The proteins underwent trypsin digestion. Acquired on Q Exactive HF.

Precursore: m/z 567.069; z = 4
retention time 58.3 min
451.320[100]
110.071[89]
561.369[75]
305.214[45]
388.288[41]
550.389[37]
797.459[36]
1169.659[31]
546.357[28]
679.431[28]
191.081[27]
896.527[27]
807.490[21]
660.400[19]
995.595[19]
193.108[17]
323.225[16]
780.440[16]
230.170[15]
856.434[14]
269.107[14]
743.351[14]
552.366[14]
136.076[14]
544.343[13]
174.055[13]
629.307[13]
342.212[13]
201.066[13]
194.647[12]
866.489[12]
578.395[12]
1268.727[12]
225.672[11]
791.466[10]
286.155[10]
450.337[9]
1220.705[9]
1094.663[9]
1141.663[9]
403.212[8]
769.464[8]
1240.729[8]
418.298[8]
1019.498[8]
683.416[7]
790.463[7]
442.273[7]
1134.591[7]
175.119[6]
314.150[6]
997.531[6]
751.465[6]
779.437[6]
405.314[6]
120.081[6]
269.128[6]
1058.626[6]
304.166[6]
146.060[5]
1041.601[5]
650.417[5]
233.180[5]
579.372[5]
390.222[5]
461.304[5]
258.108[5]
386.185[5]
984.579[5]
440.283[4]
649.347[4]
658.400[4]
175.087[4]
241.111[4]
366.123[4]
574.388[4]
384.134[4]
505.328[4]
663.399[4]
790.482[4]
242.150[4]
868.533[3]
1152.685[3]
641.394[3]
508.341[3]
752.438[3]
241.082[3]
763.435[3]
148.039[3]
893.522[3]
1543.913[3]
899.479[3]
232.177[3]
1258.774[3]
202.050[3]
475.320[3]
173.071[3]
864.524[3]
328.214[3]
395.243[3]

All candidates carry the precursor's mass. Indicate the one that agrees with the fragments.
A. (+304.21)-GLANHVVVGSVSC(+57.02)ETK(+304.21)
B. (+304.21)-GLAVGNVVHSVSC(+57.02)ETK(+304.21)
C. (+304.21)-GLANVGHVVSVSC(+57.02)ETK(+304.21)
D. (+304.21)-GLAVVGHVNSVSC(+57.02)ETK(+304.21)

(+304.21)-GLANHVVVGSVSC(+57.02)ETK(+304.21), candidate A.

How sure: near certain
Peak assignments: y1+ 451.320; y2+ 552.366; b2+ 475.320; b3+ 546.357; b4+ 660.400; b5+ 797.459; b6+ 896.527; b7+ 995.595; b8+ 1094.663; y3-H2O+ 663.399; b10-H2O+ 1220.705; a5+ 769.464; a6+ 868.533; H immonium 110.071; cleaved tag 305.214